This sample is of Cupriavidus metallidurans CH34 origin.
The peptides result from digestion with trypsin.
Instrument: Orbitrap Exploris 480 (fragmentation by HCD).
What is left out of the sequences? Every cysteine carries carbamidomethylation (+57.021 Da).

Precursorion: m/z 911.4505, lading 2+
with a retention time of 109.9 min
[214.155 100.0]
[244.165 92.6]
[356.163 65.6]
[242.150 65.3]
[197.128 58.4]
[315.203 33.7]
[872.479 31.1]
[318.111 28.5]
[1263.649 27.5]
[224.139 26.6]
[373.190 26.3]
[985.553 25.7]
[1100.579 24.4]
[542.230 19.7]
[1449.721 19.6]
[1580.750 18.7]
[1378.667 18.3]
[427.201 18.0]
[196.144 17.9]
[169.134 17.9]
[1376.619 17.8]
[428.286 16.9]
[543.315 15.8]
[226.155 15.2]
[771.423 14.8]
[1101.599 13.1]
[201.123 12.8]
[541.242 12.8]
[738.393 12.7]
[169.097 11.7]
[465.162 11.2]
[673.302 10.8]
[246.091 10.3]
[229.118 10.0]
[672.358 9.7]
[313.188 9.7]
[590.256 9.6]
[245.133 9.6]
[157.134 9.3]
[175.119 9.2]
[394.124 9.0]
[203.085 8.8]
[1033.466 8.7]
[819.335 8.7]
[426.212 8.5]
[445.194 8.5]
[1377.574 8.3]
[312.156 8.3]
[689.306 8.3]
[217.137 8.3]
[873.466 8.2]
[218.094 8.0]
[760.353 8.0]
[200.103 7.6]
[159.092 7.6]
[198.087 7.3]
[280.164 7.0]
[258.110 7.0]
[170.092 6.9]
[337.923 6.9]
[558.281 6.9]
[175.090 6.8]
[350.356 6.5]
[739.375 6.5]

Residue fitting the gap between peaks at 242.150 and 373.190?
The spacing of 131.040 matches methionine (M), whose residue mass is 131.040.

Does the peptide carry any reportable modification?
None to report.

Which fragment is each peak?
* 244.165 = y2 +PK
* 315.203 = y3 +A
* 428.286 = y4 +I
* 543.315 = y5 +D
* 672.358 = y6 +E
* 771.423 = y7 +V
* 872.479 = y8 +T
* 985.553 = y9 +L
* 1100.579 = y10 +D
* 1263.649 = y11 +Y
* 1378.667 = y12 +D
* 1449.721 = y13 +A
* 1580.750 = y14 +M
* 242.150 = b2 +QL
* 373.190 = b3 +M
* 226.155 = y2-H2O
* 224.139 = b2-H2O
* 356.163 = b3-NH3
* 426.212 = b4-H2O
* 427.201 = b4-NH3
* 541.242 = b5-H2O
* 542.230 = b5-NH3
* 819.335 = b7-H2O
* 1033.466 = b9-H2O
* 1376.619 = b12-H2O
* 1377.574 = b12-NH3
* 214.155 = a2
* 169.097 = AP internal
* 175.090 = MA-CO internal
* 201.123 = TV internal
* 203.085 = MA internal
* 217.137 = LM-CO internal
* 229.118 = DL internal
* 245.133 = LM internal
* 318.111 = MAD internal
* 394.124 = DYD internal
* 445.194 = TVED internal
* 465.162 = ADYD internal

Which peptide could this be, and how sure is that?
QLMADYDLTVEDIAPK - very high

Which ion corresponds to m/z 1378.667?
Identity of m/z 1378.667: y12 - the last 12 residues (DYDLTVEDIAPK), charge 1+.